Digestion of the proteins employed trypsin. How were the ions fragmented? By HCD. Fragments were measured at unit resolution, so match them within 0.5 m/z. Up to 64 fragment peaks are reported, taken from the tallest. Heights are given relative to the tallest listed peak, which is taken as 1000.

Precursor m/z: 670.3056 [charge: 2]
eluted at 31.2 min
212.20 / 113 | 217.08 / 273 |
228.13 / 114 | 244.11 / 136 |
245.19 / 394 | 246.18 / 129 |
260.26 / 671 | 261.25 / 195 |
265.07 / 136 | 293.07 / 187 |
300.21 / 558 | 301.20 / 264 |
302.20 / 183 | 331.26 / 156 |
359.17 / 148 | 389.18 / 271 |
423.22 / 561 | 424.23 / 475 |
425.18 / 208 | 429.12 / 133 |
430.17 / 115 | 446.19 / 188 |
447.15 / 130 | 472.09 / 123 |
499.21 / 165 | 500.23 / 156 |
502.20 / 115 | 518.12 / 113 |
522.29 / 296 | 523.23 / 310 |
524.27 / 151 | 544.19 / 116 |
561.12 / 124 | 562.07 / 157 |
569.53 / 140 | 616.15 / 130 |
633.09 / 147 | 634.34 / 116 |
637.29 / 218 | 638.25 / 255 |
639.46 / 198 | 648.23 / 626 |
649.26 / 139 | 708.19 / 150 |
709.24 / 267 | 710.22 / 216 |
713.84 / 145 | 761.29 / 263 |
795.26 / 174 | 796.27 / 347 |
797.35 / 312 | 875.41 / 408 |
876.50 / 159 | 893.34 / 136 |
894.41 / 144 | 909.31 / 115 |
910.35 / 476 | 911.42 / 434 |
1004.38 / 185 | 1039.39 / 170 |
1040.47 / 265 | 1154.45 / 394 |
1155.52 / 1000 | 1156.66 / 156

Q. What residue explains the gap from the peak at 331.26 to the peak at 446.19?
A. Gap: 114.93 | Match: aspartate (D) | Residue mass: 115.03

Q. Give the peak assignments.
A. y2 (260.26), y3 (331.26), y4 (446.19), y6 (648.23), y8 (875.41), y9 (1004.38), b8 (894.41), y5-NH3 (544.19), b5-NH3 (562.07), y4-NH3 or y8-H2O(2+) (429.12), y5 or b5-H2O (561.12), y7 or b7-H2O (761.29), y6 13C (649.26), y8 13C (876.50)

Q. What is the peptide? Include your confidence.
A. GDYENLSDDALK (very high)

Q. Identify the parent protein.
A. Protein translocase subunit SecA (secA, P28366), residues 31 to 42.